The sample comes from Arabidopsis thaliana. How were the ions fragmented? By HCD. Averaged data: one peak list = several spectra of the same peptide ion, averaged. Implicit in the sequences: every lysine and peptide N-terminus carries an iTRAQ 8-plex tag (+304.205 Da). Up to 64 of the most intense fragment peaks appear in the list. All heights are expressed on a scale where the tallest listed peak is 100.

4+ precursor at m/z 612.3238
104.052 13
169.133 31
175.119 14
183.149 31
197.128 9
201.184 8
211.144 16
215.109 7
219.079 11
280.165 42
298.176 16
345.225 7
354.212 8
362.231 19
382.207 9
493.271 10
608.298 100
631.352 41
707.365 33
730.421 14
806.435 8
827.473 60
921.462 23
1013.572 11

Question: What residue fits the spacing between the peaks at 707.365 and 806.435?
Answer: The gap comes to 99.070. The residue that fits is valine (V), residue mass 99.068.

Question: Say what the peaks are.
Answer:
* 175.119 = y1
* 345.225 = y3
* 631.352 = y7
* 730.421 = y8
* 827.473 = y9
* 1013.572 = y11
* 362.231 = b1
* 493.271 = b2
* 608.298 = b3
* 707.365 = b4
* 806.435 = b5
* 921.462 = b6
* 215.109 = y2-NH3
* 169.133 = int VP-CO
* 183.149 = int PL-CO
* 197.128 = int VP
* 211.144 = int PL
* 280.165 = int PLS-H2O
* 298.176 = int PLS
* 382.207 = int GNPL
* 104.052 = M immonium

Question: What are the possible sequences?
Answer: GMDVVDMGNPLSVPVGGATLGR, probability 0.99

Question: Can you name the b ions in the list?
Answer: b1, b2, b3, b4, b5 and b6.

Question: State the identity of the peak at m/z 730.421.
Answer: Peak m/z 730.421 -> y8: the last 8 residues (VGGATLGR), charge 1+.

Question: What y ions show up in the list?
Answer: y1, y3, y7, y8, y9 and y11.